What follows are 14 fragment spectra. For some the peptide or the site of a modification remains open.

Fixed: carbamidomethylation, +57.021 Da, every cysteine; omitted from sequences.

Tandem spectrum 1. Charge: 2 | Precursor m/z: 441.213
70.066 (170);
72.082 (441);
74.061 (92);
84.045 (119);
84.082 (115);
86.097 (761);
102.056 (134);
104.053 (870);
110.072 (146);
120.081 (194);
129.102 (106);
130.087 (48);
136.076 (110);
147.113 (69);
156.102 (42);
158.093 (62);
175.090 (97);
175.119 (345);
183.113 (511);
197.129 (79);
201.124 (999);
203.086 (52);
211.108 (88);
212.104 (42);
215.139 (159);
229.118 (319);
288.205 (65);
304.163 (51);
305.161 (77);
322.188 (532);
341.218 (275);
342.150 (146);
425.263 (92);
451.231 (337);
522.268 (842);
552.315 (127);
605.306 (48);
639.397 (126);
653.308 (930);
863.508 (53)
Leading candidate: EVMAEFR
How sure: 99%
What each peak is: 201.12 [a2+], 653.31 [y5+], 104.05 [M immonium], 522.27 [y4+], 322.19 [y2+], 72.08 [V immonium], 175.12 [y1+], 451.23 [y3+], 229.12 [b2+], 120.08 [F immonium], 342.15 [b3-H2O+], 102.06 [a1+], 84.05 [E-H2O immonium], 175.09 [int. MA-CO], 211.11 [b2-H2O+], 305.16 [y2-NH3+], 158.09 [y1-NH3+], 203.09 [int. MA]

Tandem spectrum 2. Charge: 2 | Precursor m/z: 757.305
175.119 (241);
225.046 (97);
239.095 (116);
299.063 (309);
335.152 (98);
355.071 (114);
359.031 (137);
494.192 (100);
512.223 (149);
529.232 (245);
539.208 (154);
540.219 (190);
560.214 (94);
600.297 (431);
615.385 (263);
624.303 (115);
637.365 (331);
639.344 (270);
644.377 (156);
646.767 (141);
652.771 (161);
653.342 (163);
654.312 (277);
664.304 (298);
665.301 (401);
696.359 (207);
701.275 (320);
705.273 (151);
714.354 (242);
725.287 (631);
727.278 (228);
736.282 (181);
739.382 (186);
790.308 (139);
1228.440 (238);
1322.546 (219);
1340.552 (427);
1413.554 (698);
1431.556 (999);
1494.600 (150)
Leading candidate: (+42.01)-MGCTTQQCIGCR
How sure: 90%
What each peak is: 1340.55 [y11+], 175.12 [y1+], 1322.55 [y11-H2O+], 335.15 [y2+]

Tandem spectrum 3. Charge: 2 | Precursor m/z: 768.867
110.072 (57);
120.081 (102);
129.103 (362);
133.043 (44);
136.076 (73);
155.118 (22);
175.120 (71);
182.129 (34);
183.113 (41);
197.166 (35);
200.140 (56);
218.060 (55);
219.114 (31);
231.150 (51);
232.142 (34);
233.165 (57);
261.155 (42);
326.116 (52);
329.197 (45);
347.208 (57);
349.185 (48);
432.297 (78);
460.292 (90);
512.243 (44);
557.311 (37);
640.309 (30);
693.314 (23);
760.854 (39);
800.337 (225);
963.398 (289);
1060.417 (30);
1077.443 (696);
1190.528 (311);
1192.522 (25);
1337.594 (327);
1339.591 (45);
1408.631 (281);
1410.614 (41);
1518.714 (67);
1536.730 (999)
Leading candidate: KAFINYCQYSSR
How sure: 99%
What each peak is: 1536.73 [p+], 1077.44 [y8+], 1337.59 [y10+], 1190.53 [y9+], 963.40 [y7+], 1408.63 [y11+], 800.34 [y6+], 120.08 [F immonium], 460.29 [b4+], 432.30 [a4+], 136.08 [Y immonium], 175.12 [y1+], 347.21 [b3+], 200.14 [b2+], 349.19 [y3+], 329.20 [b3-H2O+], 512.24 [y4+], 133.04 [C(cam) immonium], 183.11 [b2-NH3+], 557.31 [b5-NH3+], 182.13 [b2-H2O+], 219.11 [int. AF], 640.31 [y5+], 1060.42 [y8-NH3+]

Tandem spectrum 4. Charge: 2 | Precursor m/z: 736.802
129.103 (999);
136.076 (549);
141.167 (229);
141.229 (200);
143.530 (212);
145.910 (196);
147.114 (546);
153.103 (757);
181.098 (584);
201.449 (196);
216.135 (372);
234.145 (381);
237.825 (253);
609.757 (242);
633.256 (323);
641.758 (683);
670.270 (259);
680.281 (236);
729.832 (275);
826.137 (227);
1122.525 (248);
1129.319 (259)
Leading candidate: none found

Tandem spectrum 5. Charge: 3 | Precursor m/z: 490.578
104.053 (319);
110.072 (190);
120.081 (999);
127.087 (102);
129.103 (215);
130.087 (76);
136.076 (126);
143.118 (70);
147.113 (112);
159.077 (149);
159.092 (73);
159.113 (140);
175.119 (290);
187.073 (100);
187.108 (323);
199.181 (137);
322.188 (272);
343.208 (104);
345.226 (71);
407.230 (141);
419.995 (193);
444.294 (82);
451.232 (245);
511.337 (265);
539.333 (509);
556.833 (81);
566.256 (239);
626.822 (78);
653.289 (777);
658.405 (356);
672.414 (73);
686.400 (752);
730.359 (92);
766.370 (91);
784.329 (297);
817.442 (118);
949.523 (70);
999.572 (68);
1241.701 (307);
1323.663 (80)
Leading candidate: SVRPVFMSDEFR
How sure: 99%
What each peak is: 120.08 [F immonium], 653.29 [y5+], 686.40 [b6+], 539.33 [b5+], 658.41 [a6+], 187.11 [b2+], 104.05 [M immonium], 784.33 [y6+], 175.12 [y1+], 322.19 [y2+], 511.34 [a5+], 451.23 [y3+], 566.26 [y4+], 159.11 [a2+], 817.44 [b7+], 343.21 [b3+]

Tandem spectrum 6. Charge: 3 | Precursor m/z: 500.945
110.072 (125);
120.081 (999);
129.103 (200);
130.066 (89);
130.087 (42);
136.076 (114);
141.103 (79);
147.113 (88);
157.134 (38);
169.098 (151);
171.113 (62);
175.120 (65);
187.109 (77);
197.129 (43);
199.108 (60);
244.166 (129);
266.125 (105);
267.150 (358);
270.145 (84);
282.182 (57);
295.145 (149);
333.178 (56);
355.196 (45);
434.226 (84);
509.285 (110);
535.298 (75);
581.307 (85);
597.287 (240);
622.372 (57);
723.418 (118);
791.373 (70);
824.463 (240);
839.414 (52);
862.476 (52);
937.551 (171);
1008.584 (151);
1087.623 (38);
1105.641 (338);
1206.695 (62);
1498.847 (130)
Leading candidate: FFTPALTTIHQPK
How sure: 99%
What each peak is: 120.08 [F immonium], 267.15 [a2+], 1105.64 [y10+], 824.46 [y7+], 129.10 [y1-H2O+], 937.55 [y8+], 169.10 [int. PA], 1008.58 [y9+], 295.15 [b2+], 244.17 [y2+], 110.07 [H immonium], 723.42 [y6+], 509.29 [y4+], 266.13 [int. HQ], 147.11 [y1+], 270.15 [int. TPA], 141.10 [int. PA-CO], 1206.70 [y11+], 171.11 [int. TP-CO], 199.11 [int. TP], 282.18 [int. PAL], 622.37 [y5+], 355.20 [y3-NH3+], 130.09 [y1-NH3+], 1087.62 [y10-H2O+]

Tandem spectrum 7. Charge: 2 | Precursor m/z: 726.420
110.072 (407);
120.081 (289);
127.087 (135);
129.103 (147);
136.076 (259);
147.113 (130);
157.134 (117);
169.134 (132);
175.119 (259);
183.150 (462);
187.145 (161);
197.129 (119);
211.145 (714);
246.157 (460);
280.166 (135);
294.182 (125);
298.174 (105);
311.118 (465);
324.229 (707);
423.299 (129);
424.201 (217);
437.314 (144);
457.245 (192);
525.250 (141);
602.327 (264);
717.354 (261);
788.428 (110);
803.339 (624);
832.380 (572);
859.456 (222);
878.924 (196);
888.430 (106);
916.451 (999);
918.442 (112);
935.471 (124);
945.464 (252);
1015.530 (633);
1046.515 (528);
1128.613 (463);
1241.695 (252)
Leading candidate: IPLLVGGTMLYFK
How sure: 99%
What each peak is: 211.15 [b2+], 324.23 [b3+], 1015.53 [y9+], 1128.61 [y10+], 183.15 [a2+], 120.08 [F immonium], 136.08 [Y immonium], 1241.70 [y11+], 457.25 [y3+], 129.10 [y1-H2O+], 437.31 [b4+], 147.11 [y1+], 423.30 [int. PLLV], 294.18 [y2+]

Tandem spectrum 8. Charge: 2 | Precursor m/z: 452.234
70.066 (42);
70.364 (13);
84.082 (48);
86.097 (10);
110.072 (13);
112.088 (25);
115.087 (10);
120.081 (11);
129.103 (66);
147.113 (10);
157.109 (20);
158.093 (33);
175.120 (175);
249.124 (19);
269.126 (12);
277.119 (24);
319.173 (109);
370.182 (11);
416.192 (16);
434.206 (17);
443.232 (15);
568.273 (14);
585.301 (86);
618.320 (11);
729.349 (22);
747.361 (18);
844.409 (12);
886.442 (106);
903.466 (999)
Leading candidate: RELADGSR
How sure: 99%
What each peak is: 903.47 [p+], 175.12 [y1+], 319.17 [y3+], 585.30 [b5+], 158.09 [y1-NH3+], 112.09 [R-NH3 immonium], 729.35 [b7+], 157.11 [y1-H2O+], 747.36 [y7+], 434.21 [y4+], 416.19 [y4-H2O+], 443.23 [p-H2O++], 568.27 [b5-NH3+], 269.13 [b2-NH3+], 618.32 [y6+], 86.10 [L/I immonium]

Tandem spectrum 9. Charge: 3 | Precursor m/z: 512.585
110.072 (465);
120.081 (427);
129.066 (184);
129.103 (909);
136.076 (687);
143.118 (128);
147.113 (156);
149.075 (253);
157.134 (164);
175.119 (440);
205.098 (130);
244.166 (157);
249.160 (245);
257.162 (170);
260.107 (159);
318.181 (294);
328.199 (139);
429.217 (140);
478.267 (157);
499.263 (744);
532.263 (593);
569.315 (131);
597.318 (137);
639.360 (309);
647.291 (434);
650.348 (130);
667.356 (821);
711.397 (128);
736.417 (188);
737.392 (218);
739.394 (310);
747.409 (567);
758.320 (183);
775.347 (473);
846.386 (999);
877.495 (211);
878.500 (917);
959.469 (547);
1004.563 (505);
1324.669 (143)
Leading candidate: MQGFIIAQDYGHR
How sure: 99%
What each peak is: 846.39 [y7+], 136.08 [Y immonium], 532.26 [y4+], 959.47 [y8+], 775.35 [y6+], 110.07 [H immonium], 175.12 [y1+], 647.29 [y5+], 120.08 [F immonium], 318.18 [int. GFI], 758.32 [y6-NH3+], 260.11 [b2+]

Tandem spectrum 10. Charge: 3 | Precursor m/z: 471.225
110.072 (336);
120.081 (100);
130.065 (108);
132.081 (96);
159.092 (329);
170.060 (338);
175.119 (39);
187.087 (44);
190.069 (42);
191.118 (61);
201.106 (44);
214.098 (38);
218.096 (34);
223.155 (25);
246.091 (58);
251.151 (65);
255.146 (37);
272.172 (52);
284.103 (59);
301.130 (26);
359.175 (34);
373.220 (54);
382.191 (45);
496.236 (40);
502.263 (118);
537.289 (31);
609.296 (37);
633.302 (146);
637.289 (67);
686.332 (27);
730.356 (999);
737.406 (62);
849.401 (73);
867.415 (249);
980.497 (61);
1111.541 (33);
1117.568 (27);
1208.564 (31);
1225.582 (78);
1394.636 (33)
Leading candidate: WNMLHPMETPR
How sure: 99%
What each peak is: 730.36 [y6+], 110.07 [H immonium], 159.09 [W immonium], 867.42 [y7+], 633.30 [y5+], 502.26 [y4+], 1225.58 [y10+], 849.40 [y7-H2O+], 251.15 [int. LH], 980.50 [y8+], 284.10 [b2-NH3+], 246.09 [int. NM], 373.22 [y3+], 272.17 [y2+], 382.19 [int. MLH], 496.24 [int. NMLH], 175.12 [y1+], 255.15 [y2-NH3+], 218.10 [int. NM-CO], 359.18 [int. NML], 1111.54 [y9+], 1208.56 [y10-NH3+], 301.13 [b2+], 223.16 [int. LH-CO]

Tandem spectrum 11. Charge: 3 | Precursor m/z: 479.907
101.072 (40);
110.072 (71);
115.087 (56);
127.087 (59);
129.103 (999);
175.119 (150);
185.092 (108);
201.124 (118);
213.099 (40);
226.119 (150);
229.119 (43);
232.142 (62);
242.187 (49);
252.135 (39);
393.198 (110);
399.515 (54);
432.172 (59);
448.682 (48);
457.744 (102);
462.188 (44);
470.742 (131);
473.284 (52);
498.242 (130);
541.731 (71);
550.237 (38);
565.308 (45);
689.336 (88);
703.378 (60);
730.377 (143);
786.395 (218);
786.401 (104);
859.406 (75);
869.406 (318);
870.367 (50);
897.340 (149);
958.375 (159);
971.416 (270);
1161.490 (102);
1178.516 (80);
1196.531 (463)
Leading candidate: LKPQTQEDERHG
How sure: 99%
What each peak is: 1196.53 [y10+], 971.42 [y8+], 470.74 [b8++], 498.24 [y4+], 1178.52 [y10-H2O+], 541.73 [y9-NH3++], 110.07 [H immonium], 399.52 [y10+++], 870.37 [y7+], 242.19 [b2+], 101.07 [Q immonium], 213.10 [y2+], 550.24 [y9++]

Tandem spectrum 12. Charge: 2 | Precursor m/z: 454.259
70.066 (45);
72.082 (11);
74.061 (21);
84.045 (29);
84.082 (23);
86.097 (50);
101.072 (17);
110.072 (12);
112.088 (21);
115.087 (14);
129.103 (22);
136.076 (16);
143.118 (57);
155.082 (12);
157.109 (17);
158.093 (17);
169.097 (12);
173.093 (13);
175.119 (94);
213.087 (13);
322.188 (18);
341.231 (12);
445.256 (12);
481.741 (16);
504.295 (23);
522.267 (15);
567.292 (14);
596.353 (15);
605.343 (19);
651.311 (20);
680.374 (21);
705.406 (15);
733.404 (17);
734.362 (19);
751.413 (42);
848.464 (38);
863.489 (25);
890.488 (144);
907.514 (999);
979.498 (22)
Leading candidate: RAIYTQR
How sure: 99%
What each peak is: 907.51 [p+], 175.12 [y1+], 86.10 [L/I immonium], 751.41 [y6+], 84.05 [Q-NH3 immonium], 504.30 [b4+], 680.37 [y5+], 74.06 [T immonium], 112.09 [R-NH3 immonium], 605.34 [b5+], 733.40 [b6+], 157.11 [y1-H2O+], 101.07 [Q immonium], 158.09 [y1-NH3+], 136.08 [Y immonium], 705.41 [a6+], 567.29 [y4+], 341.23 [b3+], 445.26 [p-H2O++]

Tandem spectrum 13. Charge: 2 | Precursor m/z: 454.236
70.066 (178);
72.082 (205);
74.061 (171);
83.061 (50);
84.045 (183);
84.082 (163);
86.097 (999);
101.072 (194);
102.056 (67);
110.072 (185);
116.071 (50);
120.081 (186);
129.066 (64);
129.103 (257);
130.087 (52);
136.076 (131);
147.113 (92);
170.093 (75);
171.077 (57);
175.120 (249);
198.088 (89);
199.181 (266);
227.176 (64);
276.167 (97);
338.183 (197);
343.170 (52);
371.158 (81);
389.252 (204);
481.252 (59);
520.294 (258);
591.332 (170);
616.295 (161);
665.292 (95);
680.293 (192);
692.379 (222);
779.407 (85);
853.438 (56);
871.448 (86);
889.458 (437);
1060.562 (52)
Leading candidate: QSTAMLTR
How sure: 99%
What each peak is: 86.10 [L/I immonium], 520.29 [y4+], 175.12 [y1+], 692.38 [y6+], 389.25 [y3+], 338.18 [y6-NH3++], 101.07 [a1+], 84.05 [Q-NH3 immonium], 74.06 [T immonium], 591.33 [y5+], 276.17 [y2+], 198.09 [b2-H2O+], 779.41 [y7+], 371.16 [b4-NH3+]

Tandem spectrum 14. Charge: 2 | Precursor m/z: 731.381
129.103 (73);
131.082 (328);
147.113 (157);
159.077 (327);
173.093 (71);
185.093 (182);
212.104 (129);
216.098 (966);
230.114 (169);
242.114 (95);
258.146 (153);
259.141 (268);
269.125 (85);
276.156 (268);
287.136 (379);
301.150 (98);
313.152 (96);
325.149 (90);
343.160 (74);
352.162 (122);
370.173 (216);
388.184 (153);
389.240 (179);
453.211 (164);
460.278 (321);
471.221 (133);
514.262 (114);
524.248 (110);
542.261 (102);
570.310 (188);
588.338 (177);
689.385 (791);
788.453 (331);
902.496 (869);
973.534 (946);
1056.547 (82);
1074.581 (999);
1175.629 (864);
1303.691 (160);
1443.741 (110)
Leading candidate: SAGATTANVTQAIEK
How sure: 99%
What each peak is: 1074.58 [y10+], 216.10 [b3+], 973.53 [y9+], 902.50 [y8+], 1175.63 [y11+], 689.39 [y6+], 287.14 [b4+], 788.45 [y7+], 131.08 [a2+], 159.08 [b2+], 460.28 [y4+], 259.14 [a4+], 276.16 [y2+], 370.17 [b5-H2O+], 389.24 [y3+], 588.34 [y5+], 230.11 [int. TQ], 1303.69 [y13+], 147.11 [y1+], 388.18 [b5+], 258.15 [y2-H2O+], 471.22 [b6-H2O+], 212.10 [int. TQ-H2O], 542.26 [b7-H2O+], 301.15 [int. TQA], 269.13 [b4-H2O+], 129.10 [y1-H2O+], 173.09 [int. AT]

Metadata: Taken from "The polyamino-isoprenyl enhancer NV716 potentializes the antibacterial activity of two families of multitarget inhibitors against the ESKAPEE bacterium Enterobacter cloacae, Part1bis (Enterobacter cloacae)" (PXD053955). The analysed material came from Enterobacter cloacae. The sample was digested using trypsin. Instrument: Q Exactive Plus. Fragment peaks have been charge-reduced to 1+ wherever their charge could be determined.